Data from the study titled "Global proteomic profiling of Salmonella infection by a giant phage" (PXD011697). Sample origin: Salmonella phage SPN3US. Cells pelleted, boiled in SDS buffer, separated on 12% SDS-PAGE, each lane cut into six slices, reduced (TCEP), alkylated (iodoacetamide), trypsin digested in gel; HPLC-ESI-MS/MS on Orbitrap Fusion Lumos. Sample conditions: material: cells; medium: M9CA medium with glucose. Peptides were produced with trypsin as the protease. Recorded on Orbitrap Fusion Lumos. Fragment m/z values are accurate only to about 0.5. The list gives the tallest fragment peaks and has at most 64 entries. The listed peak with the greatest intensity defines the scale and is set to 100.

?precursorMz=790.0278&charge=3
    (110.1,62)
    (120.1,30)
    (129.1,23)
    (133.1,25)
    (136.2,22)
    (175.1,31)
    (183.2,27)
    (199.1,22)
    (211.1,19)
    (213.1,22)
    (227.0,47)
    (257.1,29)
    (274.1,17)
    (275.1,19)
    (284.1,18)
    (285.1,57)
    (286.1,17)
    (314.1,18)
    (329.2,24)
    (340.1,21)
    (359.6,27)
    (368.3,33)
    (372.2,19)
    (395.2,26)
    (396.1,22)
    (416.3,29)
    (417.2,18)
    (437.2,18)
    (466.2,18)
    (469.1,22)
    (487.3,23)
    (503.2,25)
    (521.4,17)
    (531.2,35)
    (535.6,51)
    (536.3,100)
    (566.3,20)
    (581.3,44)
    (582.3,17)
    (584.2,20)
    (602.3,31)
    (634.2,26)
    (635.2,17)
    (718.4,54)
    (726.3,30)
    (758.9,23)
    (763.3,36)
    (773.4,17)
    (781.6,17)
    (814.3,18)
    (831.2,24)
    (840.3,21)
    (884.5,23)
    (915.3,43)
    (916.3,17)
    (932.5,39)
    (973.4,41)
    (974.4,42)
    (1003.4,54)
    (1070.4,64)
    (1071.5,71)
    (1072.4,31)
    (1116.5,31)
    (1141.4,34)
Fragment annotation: [(175.1, "y1"), (329.2, "y3"), (416.3, "y4"), (634.2, "y6"), (763.3, "y7"), (973.4, "y9"), (487.3, "y9(2+)"), (1070.4, "y10"), (535.6, "y10(2+)"), (1141.4, "y11"), (395.2, "b3"), (466.2, "b4"), (726.3, "b6"), (133.1, "a1"), (110.1, "Imm-H"), (120.1, "Imm-F")]
Top hit: C[Carbamidomethyl]PHAMEIC[Carbamidomethyl]NNAPPLEAFSPGR, secure
Modifications: carbamidomethylation on C1 and carbamidomethylation on C8; Elemental formula: C100H154N30O31S3; Precursor error: +2.4 ppm; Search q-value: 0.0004; Observed mass: 2367.062 Da; Order taken from the database: C1-H3, M5-E6, I7-N10, P13-L14, A16-F17, P19-G20